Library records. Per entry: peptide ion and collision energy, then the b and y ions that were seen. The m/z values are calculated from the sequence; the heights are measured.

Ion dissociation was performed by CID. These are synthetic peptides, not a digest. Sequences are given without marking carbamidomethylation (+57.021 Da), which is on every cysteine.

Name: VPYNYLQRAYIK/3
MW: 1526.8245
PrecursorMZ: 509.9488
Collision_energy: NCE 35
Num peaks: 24
147.113 2 y1
197.128 5 b2
212.134 1 y3^2+
260.197 3 y2
325.703 1 y5^2+
360.192 2 b3
423.260 1 y3
446.274 6 y7^2+
474.235 3 b4
494.297 4 y4
527.806 12 y8^2+
553.293 1 b9^2+
634.825 3 b10^2+
637.298 1 b5
650.398 3 y5
666.359 57 y10^2+
691.367 6 b11^2+
714.885 100 y11^2+
750.382 1 b6
778.457 1 y6
891.541 1 y7
1054.604 1 y8
1105.579 1 b9
1268.642 1 b10

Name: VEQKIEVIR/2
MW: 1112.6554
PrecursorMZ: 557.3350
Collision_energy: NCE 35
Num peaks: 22
175.119 8 y1
229.118 18 b2
243.140 1 b4^2+
288.203 11 y2
315.203 1 y5^2+
357.177 16 b3
364.203 1 b6^2+
379.250 3 y6^2+
387.271 21 y3
443.279 67 y7^2+
470.279 1 b8^2+
485.272 12 b4
507.801 20 y8^2+
516.314 66 y4
598.356 24 b5
629.398 100 y5
727.398 11 b6
757.493 58 y6
826.467 7 b7
885.552 40 y7
939.551 12 b8
1014.594 2 y8

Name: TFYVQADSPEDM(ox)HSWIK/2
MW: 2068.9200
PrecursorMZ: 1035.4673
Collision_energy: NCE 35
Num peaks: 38
412.187 24 b3
446.276 7 y3
511.255 15 b4
531.240 1 y8^2+
533.308 13 y4
579.766 2 y9^2+
623.282 3 y10^2+
639.314 9 b5
670.367 9 y5
710.351 14 b6
716.314 3 y12^2+
769.317 1 b13^2+
780.343 10 y13^2+
812.833 4 b14^2+
817.403 33 y6
825.378 30 b7
829.878 16 y14^2+
905.872 4 b15^2+
911.409 41 y15^2+
912.410 32 b8
932.429 17 y7
962.415 14 b16^2+
984.943 3 y16^2+
1061.472 4 y8
1138.505 6 b10
1158.525 84 y9
1245.557 100 y10
1253.532 14 b11
1360.584 54 y11
1400.568 5 b12
1431.621 55 y12
1537.626 13 b13
1559.679 20 y13
1624.658 10 b14
1658.748 4 y14
1810.738 9 b15
1821.811 1 y15
1923.822 5 b16

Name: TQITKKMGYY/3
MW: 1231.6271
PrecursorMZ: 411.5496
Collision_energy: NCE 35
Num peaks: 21
182.081 25 y1
230.114 29 b2
286.674 1 b5^2+
331.154 1 y5^2+
343.198 5 b3
345.145 2 y2
350.721 2 b6^2+
395.202 3 y6^2+
416.241 1 b7^2+
444.245 2 b4
444.752 2 b8^2+
445.726 14 y7^2+
502.268 100 y8^2+
526.284 31 b9^2+
533.206 2 y4
566.297 19 y9^2+
572.340 1 b5
661.301 2 y5
700.435 1 b6
789.396 1 y6
890.444 1 y7